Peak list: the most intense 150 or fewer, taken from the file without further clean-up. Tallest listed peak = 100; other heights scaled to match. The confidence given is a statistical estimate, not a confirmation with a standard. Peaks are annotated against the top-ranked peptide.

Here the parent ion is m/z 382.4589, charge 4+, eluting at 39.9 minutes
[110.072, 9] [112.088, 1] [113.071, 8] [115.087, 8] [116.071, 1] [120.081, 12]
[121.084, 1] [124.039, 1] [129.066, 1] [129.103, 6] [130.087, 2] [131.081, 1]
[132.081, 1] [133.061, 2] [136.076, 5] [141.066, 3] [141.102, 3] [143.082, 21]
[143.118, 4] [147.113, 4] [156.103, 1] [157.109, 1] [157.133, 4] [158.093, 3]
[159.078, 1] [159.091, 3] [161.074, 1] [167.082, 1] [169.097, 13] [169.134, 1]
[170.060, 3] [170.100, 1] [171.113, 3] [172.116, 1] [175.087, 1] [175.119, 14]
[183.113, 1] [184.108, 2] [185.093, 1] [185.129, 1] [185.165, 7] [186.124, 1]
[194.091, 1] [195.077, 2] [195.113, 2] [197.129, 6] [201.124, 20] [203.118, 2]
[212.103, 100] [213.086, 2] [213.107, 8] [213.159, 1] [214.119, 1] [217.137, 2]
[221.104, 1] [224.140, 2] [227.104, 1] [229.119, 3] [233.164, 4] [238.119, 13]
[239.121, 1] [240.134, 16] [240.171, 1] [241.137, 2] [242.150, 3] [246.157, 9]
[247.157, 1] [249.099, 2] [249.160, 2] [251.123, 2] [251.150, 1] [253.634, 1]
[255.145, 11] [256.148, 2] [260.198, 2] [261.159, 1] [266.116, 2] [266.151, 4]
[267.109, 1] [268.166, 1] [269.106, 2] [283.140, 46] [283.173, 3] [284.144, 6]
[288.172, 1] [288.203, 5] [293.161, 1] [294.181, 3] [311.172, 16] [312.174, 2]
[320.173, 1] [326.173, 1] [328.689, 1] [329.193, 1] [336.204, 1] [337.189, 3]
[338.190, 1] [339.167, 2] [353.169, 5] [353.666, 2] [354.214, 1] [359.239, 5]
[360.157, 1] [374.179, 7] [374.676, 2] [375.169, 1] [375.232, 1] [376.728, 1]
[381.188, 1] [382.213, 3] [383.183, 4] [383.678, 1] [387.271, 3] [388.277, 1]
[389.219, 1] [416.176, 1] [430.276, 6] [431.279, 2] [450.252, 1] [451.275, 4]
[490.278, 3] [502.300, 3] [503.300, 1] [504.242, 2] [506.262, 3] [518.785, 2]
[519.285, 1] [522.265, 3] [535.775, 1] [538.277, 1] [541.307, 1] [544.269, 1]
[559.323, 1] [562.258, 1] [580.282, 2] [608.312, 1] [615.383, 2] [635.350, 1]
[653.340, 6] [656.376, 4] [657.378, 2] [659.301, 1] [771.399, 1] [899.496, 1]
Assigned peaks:
- 175.119: y1
- 246.157: y2
- 359.239: y3
- 430.276: y4
- 559.323: y5
- 656.376: y6
- 328.689: y6++
- 771.399: y7
- 899.496: y8
- 450.252: y8++
- 518.785: y9++
- 213.159: b2
- 157.109: y1-H2O
- 158.093: y1-NH3
- 541.307: y5-H2O
- 320.173: y6-NH3++
- 185.165: a2
- 110.072: immonium H
- 112.088: immonium R-NH3
- 120.081: immonium F
- 121.084: immonium F iso1
- 247.157: y2 iso1
- 329.193: y6++ iso1
- 431.279: y4 iso1
- 519.285: y9++ iso1
- 657.378: y6 iso1
Call: VIFMHKDPEALAR
Conf.: fairly high
Lower-ranked matches: none
Mods: none
Elemental formula: C69H111N19O18S
Share of listed intensity explained: 15%
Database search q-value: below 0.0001
Protein match: Probable cytosol aminopeptidase (pepA, A1B0H0)
Protein positions: 191-203
Protein's organism: Paracoccus denitrificans

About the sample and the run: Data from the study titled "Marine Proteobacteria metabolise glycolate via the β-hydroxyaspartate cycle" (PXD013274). Species: Paracoccus denitrificans PD1222. Mid-exponential cells in minimal medium with succinate or glycolate; SDS lysis with heat and sonication, TCEP reduction, iodoacetamide alkylation, SP3 cleanup, trypsin digestion, C18 desalting; LC-MS/MS on Q Exactive. Sample conditions: strain: PD1222; material: cells; time: mid-exponential phase; extract: SDS lysate, tryptic peptides (SP3). The protein sample was treated with trypsin for digestion. Analysis was carried out on Q Exactive.